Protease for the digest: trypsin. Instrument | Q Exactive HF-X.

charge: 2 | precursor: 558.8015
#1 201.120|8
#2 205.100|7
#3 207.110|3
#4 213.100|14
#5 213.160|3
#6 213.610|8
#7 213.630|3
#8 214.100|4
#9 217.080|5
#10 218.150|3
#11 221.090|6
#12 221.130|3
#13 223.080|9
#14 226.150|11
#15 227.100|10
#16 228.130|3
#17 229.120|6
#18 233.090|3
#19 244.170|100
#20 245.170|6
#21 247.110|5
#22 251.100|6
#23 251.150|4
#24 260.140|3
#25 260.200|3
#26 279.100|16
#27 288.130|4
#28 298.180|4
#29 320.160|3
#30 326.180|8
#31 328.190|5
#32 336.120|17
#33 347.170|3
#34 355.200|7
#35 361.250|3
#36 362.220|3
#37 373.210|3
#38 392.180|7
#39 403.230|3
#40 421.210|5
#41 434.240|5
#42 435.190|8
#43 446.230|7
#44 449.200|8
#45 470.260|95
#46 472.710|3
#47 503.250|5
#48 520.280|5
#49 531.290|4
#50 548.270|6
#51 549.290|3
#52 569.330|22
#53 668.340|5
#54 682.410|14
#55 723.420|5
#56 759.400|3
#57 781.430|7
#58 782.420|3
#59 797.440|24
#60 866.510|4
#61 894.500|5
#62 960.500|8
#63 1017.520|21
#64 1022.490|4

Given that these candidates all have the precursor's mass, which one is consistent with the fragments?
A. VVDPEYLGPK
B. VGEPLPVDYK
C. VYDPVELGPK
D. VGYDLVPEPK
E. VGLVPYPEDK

VGYDLVPEPK, choice D.

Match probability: 99%
Explained peaks: [(244.170, "y2"), (373.210, "y3"), (470.260, "y4"), (569.330, "y5"), (682.410, "y6"), (797.440, "y7"), (960.500, "y8"), (1017.520, "y9"), (320.160, "b3"), (435.190, "b4"), (548.270, "b5"), (355.200, "y3-18"), (213.160, "internal LV"), (221.090, "internal GY"), (227.100, "internal PE"), (229.120, "internal DL"), (336.120, "internal GYD"), (392.180, "internal YDL"), (449.200, "internal GYDL")]